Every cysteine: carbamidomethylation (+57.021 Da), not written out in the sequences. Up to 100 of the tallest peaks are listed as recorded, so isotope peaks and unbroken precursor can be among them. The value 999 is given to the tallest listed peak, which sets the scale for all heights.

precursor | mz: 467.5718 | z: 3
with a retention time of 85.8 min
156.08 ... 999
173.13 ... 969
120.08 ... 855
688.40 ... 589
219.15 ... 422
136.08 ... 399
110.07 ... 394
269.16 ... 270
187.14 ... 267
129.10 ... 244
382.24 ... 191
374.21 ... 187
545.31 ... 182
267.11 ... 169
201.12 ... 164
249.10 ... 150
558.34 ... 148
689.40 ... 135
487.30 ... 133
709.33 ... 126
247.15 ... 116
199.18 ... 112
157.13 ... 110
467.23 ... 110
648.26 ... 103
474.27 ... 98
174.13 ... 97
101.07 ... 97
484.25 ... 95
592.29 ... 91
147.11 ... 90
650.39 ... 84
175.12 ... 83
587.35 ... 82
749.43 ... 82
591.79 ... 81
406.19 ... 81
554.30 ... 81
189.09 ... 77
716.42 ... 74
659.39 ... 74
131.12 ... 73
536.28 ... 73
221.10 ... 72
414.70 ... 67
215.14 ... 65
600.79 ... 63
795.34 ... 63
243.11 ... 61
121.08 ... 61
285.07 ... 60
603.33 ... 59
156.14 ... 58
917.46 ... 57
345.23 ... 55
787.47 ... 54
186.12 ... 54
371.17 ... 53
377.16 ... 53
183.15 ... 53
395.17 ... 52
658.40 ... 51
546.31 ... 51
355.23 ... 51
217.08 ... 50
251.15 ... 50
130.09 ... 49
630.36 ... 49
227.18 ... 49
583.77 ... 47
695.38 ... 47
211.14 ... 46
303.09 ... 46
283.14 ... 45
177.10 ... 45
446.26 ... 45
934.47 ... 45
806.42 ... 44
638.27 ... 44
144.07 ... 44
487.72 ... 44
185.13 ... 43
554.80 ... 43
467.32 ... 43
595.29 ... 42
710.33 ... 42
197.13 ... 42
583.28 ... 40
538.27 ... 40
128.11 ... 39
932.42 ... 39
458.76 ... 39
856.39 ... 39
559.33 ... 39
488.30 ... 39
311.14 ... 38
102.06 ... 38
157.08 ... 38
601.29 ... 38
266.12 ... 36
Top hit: SLEHQNFYLLH
Confidence: 0.99
PTMs: none
Theoretical neutral mass: 1399.6884 Da
Precursor error: +3.7 ppm
Protein match: 5'-3' exoribonuclease 1 (XRN1, P22147)
Protein positions: 239-249
Species: Saccharomyces cerevisiae
Residues whose order the peaks leave open: S1-L2
Assigned peaks: 156.08 = y1, 173.13 = a2, 120.08 = immonium F, 136.08 = immonium Y, 110.07 = immonium H, 269.16 = y2, 382.24 = y3, 545.31 = y4, 267.11 = int EH, 201.12 = b2, 249.10 = int EH-H2O, 709.33 = b6, 199.18 = int LL-CO, 174.13 = a2 isotope, 101.07 = immonium Q, 592.29 = y9-NH3++, 591.79 = y9-H2O++, 536.28 = y8++, 600.79 = y9++, 243.11 = int QN, 121.08 = immonium F isotope, 917.46 = y7-NH3, 377.16 = int EHQ-H2O, 395.17 = int EHQ, 546.31 = y4 isotope, 251.15 = y2-H2O, 227.18 = int LL, 283.14 = int FY-CO, 934.47 = y7, 806.42 = y6, 595.29 = b5, 710.33 = b6 isotope, 538.27 = int NFYL, 856.39 = b7, 311.14 = int FY, 102.06 = immonium E, 157.08 = y1 isotope, 601.29 = y9++ isotope, 266.12 = int HQ

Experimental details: Source organism: Saccharomyces cerevisiae. The study asks how nucleocytoplasmic shuttling of the yeast mRNA decay factor Xrn1, imported by the karyopherin Kap120 through two nuclear localization sequences, controls mRNA synthesis and decay. Proteomics runs profile the interactome of FLAG-tagged Xrn1 purified from yeast. FLAG-tagged Xrn1 interactome affinity purified from yeast, separated by SDS-PAGE, in-gel trypsin digestion, LC-MS/MS on Q Exactive. Sample details: treatment: anti-FLAG pull-down (bait Xrn1-FLAG); extract: SDS-PAGE in-gel tryptic digest. The peptides result from digestion with trypsin. Instrument used: Q Exactive. Fragmentation used: HCD.